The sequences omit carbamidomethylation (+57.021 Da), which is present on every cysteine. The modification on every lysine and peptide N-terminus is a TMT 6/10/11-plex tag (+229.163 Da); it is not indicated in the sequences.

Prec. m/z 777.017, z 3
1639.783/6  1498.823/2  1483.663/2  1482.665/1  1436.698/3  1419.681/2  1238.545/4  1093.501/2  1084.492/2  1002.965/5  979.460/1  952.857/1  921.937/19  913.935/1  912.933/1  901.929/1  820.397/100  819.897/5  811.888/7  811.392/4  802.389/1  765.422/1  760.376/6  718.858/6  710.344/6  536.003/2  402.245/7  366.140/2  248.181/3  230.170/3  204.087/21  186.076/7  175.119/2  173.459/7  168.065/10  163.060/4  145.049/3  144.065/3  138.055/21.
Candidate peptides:
* N[Glycan:HexNAc2Hex3]NSNNFDLNR | 0.90
Intensity explained: 78%
Bond coverage: 4 of 9
Protein: Carboxypeptidase D (CPD, O75976)
Precursor neutral mass: 2328.029 Da
Order not fixed by the main ion series: S3-D7, L8-N9
What each peak is: 175.119 y1, 402.245 y3, 979.460 y8, 1093.501 y9, 760.376 y6-H2O, 138.055 HexNAc fragment, 144.065 HexNAc fragment, 168.065 HexNAc-2H2O, 186.076 HexNAc-H2O, 204.087 HexNAc, 366.140 HexHexNAc, 718.858 Y0++, 820.397 Y1++, 921.937 Y2++, 1002.965 Y3++, 1436.698 Y0, 1639.783 Y1, 230.170 tag ion

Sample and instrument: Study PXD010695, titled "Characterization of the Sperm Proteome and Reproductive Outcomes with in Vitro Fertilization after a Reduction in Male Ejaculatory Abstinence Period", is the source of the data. The sample comes from Homo sapiens. Protein digestion was performed with trypsin. Mass spectrometer: Orbitrap Fusion. Fragmentation method: HCD.